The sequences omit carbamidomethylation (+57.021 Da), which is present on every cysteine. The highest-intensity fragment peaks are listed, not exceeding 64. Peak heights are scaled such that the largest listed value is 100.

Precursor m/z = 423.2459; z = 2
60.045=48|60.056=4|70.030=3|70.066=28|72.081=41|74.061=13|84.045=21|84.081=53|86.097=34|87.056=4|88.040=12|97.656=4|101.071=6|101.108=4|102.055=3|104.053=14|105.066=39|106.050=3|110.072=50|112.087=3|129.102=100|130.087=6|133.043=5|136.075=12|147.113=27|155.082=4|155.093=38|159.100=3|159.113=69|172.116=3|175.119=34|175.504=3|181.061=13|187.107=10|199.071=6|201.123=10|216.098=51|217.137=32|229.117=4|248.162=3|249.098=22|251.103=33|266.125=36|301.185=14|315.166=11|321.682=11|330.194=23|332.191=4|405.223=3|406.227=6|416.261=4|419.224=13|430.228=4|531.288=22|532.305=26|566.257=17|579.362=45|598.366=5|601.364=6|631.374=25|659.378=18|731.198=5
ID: SVKDLQR (highly likely)
Mods: none
Calculated mass: 844.4767 Da
Bonds covered: 4 of 6
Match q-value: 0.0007
Neutral mass: 844.477 Da
Annotated peaks: 175.12 y1, 416.26 y3, 531.29 y4, 659.38 y5, 330.19 y5(2+), 187.11 b2, 430.23 b4, 321.68 y5-17(2+), 60.05 a1, 159.11 a2, 72.08 immonium V, 84.05 immonium Q-17, 84.08 immonium K-17, 86.10 immonium L/I, 88.04 immonium D, 101.07 immonium Q, 101.11 immonium K, 112.09 immonium R-17

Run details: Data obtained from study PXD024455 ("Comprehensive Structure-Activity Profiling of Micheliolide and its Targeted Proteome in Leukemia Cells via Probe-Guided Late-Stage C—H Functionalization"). Organism: Homo sapiens. The sample: strain: M9-ENL1; material: cell lysate; extract: neutravidin pull-down with biotinylated micheliolide probe. The sample was digested using trypsin. The fragmentation method was HCD, and the measurements were made on Q Exactive Plus.